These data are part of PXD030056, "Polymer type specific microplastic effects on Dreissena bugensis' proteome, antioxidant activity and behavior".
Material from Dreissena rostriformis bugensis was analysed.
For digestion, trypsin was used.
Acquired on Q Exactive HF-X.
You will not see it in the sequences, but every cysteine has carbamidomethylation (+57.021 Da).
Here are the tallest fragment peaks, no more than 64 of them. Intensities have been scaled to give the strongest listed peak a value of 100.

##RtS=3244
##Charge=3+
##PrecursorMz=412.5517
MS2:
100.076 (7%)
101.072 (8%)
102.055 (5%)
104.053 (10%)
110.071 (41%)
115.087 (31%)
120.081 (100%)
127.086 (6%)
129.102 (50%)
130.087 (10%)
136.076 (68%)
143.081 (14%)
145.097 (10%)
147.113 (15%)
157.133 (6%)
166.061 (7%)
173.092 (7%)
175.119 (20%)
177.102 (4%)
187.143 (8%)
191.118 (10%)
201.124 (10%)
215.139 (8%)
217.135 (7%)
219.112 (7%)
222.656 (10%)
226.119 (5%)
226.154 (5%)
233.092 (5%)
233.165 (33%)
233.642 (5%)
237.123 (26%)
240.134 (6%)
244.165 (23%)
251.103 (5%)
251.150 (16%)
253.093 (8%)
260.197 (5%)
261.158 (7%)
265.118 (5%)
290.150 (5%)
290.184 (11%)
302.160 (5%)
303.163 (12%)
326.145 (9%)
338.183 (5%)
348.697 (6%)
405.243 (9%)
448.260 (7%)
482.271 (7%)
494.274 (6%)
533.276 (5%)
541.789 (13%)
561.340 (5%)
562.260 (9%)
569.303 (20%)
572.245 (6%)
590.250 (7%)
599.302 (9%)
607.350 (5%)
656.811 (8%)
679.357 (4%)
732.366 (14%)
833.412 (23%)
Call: AAFITYSTHPK (secure)
Molecular formula: C58H86N14O16 | Monoisotopic mass: 1234.6346 Da | Error: -1.1 ppm | Explained intensity: 65% | Bond coverage: 9 of 10 | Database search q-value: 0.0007 | Protein: VWFA domain-containing protein (DPMN_184267, A0A9D4I4E2) | Observed mass: 1234.633 Da | Residues the ladder does not order: none
Matched peaks: 110.071 (Imm-H) | 115.087 (a2) | 120.081 (Imm-F) | 129.102 (y1-H2O) | 130.087 (y1-NH3) | 136.076 (Imm-Y) | 143.081 (b2) | 147.113 (y1) | 187.143 (internal IT-CO) | 191.118 (y3++) | 215.139 (internal IT) | 219.112 (internal AF) | 226.154 (y2-H2O) | 233.092 (internal YS-H2O) | 233.165 (internal FI-CO) | 237.123 (internal TY-CO) | 244.165 (y2) | 251.103 (internal YS) | 261.158 (internal FI) | 265.118 (internal TY) | 290.150 (b3) | 326.145 (internal STH) | 482.271 (y4) | 569.303 (y5) | 732.366 (y6) | 833.412 (y7)